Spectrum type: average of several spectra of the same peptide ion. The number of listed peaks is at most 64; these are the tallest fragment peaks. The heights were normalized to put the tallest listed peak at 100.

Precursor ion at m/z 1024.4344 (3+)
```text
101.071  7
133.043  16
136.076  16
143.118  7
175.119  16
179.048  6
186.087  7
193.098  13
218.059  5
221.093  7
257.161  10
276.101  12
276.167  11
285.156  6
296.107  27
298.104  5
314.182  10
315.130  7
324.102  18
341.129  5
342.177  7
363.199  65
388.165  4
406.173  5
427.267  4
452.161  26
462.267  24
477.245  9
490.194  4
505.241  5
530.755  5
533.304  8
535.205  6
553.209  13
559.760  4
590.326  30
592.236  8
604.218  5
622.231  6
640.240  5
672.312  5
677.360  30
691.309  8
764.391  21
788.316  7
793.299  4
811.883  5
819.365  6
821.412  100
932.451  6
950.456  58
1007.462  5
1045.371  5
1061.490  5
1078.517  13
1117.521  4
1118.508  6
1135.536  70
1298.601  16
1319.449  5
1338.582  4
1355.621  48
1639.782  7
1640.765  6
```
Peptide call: C(cam)YQTSSC(cam)GTGC(cam)GIGGGIGYGQEGSSGAVSTR
How sure: firm
Other candidates: none found
Chemical formula: C121H191N39O49S3; Calculated mass: 3070.2815 Da; Intensity explained: 84%; Backbone bonds with an ion: 21 of 30; Protein: Keratin-associated protein 1-1 (KRTAP1-1, Q07627); Position in protein: 85-115; Species: Homo sapiens
Ion assignments: y1 = 175.119; y2 = 276.167; y3 = 363.199; y4 = 462.267; y5 = 533.304; y6 = 590.326; y7 = 677.360; y8 = 764.391; y9 = 821.412; y10 = 950.456; y11 = 1078.517; y12 = 1135.536; y13 = 1298.601; y14 = 1355.621; y18 = 1639.782; b2 = 324.102; b3 = 452.161; b4 = 553.209; b5 = 640.240; b9 = 1045.371; b12 = 1319.449; y10-H2O = 932.451; y11-NH3 = 1061.490; y11-H2O^2 = 530.755; y12-H2O = 1117.521; y12-NH3 = 1118.508; y12-NH3^2 = 559.760; b5-H2O = 622.231; a1 = 133.043; a2 = 296.107; internal GQ = 186.087; internal GY-CO = 193.098; internal C(cam)G = 218.059; internal GY = 221.093; internal GIGG = 285.156; internal GQE = 315.130; internal GC(cam)GI = 388.165; internal GYGQ = 406.173; immonium Q = 101.071; immonium Y = 136.076; y18+i = 1640.765

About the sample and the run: This one is from Homo sapiens. The fragments were produced by HCD.